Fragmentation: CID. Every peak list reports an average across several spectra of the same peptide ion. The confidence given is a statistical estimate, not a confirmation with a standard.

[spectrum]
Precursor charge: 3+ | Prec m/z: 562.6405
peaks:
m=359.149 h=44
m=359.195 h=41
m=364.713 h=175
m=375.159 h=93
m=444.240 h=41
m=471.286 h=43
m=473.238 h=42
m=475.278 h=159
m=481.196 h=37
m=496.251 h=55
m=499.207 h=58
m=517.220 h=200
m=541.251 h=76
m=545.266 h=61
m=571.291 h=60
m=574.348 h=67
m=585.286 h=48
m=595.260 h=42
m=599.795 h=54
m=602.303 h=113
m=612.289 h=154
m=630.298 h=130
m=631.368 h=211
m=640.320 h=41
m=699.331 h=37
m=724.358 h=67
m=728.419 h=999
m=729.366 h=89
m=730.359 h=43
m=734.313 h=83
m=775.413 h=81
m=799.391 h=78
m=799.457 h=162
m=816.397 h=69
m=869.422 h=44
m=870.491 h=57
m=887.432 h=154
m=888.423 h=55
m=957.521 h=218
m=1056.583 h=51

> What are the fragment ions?
- 475.278: y_4
- 574.348: y_5 +V
- 631.368: y_6 +G
- 728.419: y_7 +P
- 364.713: y_7 2+
- 799.457: y_8 +A
- 870.491: y_9 +A
- 957.521: y_10 +S
- 1056.583: y_11 +V
- 517.220: b_6
- 630.298: b_7 +I
- 729.366: b_8 +V
- 816.397: b_9 +S
- 887.432: b_10 +A
- 499.207: b_6-H2O
- 612.289: b_7-H2O
- 869.422: b_10-H2O
- 602.303: a_7
- 359.149: internal-VGSD
- 730.359: b_8 isotope
- 888.423: b_10 isotope

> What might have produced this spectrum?
* ASVGSDIVSAAPGVSLQK | 0.99

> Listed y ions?
y4, y5, y6, y7, y8, y9, y10 and y11.

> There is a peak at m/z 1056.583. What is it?
The peak at m/z 1056.583 is y_11: the last 11 residues (VSAAPGVSLQK), charge 1+.